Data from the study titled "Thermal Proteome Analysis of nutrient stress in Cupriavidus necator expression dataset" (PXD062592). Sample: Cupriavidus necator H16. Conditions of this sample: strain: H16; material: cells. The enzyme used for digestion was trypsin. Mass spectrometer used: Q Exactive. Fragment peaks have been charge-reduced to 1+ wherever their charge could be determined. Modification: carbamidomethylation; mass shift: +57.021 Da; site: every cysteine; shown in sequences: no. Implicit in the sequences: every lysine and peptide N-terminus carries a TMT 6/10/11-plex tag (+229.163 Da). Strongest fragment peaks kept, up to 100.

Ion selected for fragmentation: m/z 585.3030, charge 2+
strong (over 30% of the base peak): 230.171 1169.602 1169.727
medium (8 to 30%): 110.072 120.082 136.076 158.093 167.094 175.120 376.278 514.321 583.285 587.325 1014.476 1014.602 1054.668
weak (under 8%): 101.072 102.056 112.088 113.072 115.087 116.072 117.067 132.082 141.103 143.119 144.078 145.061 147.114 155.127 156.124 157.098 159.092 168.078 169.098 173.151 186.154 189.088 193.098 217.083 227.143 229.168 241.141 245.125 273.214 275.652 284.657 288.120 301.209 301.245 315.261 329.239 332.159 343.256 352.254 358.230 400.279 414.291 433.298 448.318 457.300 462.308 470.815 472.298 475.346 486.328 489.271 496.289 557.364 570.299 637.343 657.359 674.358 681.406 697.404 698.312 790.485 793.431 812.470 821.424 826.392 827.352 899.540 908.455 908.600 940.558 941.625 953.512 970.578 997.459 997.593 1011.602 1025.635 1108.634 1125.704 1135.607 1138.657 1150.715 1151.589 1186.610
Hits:
1. IEDSFSSR [99%]
Modifications: only the fixed ones | Error: -1.1 ppm | Intensity explained: 35% | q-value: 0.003 | Protein: Sulfur oxidation c-type cytochrome SoxX (soxX, Q0K5U8) | Organism: Cupriavidus necator
Interpreted peaks: 102.056 -> Imm-E, 112.088 -> Imm-R-NH3, 120.082 -> Imm-F, 158.093 -> y1-NH3, 175.120 -> y1, 230.171 -> cleaved tag, 245.125 -> y2-NH3, 315.261 -> a1, 332.159 -> y3-NH3, 343.256 -> b1, 472.298 -> b2, 583.285 -> y5, 587.325 -> b3, 674.358 -> b4, 698.312 -> y6, 793.431 -> a5, 821.424 -> b5, 827.352 -> y7, 908.455 -> b6, 1169.602 -> parent